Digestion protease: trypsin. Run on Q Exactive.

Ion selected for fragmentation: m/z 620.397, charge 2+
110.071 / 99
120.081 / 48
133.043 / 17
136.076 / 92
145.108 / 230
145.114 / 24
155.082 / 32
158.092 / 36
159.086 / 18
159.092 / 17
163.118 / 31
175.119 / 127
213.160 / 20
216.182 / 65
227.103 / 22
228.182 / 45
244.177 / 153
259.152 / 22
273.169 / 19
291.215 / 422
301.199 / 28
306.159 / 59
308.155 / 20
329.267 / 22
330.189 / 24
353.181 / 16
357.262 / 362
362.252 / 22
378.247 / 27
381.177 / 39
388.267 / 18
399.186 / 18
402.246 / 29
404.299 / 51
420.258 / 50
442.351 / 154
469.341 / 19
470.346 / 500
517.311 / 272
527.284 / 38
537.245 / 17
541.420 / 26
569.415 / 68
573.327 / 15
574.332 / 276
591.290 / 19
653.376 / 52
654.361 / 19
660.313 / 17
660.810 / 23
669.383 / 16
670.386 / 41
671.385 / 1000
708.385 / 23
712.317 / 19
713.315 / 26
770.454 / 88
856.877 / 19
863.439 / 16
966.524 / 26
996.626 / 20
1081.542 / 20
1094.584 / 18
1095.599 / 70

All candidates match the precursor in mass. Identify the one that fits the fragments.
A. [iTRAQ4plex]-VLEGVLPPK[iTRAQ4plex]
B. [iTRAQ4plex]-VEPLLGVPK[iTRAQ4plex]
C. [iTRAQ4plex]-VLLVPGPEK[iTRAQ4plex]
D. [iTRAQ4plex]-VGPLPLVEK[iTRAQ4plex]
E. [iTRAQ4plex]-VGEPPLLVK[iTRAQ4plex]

Candidate C. Matched b and y ions: 5 for A, 4 for B, 11 for C, 5 for D and 5 for E.

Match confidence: high
Identified fragments: 291.215 -> y1; 420.258 -> y2; 517.311 -> y3; 574.332 -> y4; 671.385 -> y5; 770.454 -> y6; 996.626 -> y8; 244.177 -> b1; 357.262 -> b2; 470.346 -> b3; 569.415 -> b4; 402.246 -> y2-H2O; 653.376 -> y5-H2O; 654.361 -> y5-NH3; 216.182 -> a1; 329.267 -> a2; 442.351 -> a3; 541.420 -> a4; 155.082 -> int. PG; 213.160 -> int. LV; 227.103 -> int. PE; 381.177 -> int. PGPE; 145.108 -> cleaved tag